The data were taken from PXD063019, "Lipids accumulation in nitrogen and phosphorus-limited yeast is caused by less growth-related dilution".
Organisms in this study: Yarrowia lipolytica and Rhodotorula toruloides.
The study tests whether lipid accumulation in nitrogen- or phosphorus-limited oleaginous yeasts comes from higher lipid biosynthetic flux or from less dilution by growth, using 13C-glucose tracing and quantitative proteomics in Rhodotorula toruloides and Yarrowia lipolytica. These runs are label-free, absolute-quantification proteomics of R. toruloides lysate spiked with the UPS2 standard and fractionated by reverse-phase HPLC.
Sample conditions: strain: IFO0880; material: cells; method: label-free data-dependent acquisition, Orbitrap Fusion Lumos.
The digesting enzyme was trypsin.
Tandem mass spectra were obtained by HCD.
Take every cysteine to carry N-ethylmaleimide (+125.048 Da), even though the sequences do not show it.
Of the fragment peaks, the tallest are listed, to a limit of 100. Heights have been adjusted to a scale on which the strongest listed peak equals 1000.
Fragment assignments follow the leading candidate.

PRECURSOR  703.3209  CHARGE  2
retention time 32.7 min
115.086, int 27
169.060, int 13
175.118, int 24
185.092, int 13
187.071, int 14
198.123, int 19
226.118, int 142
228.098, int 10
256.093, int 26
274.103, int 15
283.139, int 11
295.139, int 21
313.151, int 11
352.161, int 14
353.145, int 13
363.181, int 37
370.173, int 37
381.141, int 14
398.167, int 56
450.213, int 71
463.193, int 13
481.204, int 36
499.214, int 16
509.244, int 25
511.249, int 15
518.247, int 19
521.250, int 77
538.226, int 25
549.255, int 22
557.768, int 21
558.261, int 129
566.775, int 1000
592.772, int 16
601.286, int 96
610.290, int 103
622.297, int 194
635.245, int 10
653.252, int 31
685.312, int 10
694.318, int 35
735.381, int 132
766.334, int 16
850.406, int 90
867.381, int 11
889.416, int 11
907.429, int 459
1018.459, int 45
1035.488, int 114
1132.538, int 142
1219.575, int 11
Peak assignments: 175.118 -> y1; 363.181 -> y3; 450.213 -> y4; 521.250 -> y5; 622.297 -> y6; 735.381 -> y7; 850.406 -> y8; 907.429 -> y9; 1035.488 -> y10; 518.247 -> y10^2; 1132.538 -> y11; 566.775 -> y11^2; 1219.575 -> y12; 610.290 -> y12^2; 187.071 -> b2; 274.103 -> b3; 499.214 -> b5; 889.416 -> y9-H2O; 1018.459 -> y10-NH3; 509.244 -> y10-H2O^2; 557.768 -> y11-H2O^2; 558.261 -> y11-NH3^2; 601.286 -> y12-H2O^2; 169.060 -> b2-H2O; 256.093 -> b3-H2O; 353.145 -> b4-H2O; 481.204 -> b5-H2O; 538.226 -> b6-H2O; 653.252 -> b7-H2O; 766.334 -> b8-H2O; 867.381 -> b9-H2O; 694.318 -> precursor-H2O^2; 185.092 -> internal SP; 198.123 -> internal PQ-CO; 226.118 -> internal PQ; 283.139 -> internal PQG; 295.139 -> internal SPQ-H2O; 313.151 -> internal SPQ; 370.173 -> internal GSPQ; 398.167 -> internal PQGD; 511.249 -> internal PQGDI
Hits: {"EGSPQGDITASGMR": "confident"}
PTMs: none
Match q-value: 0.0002
Measured neutral mass: 1404.627 Da
Order not shown by the fragments: E1-G2, G12-M13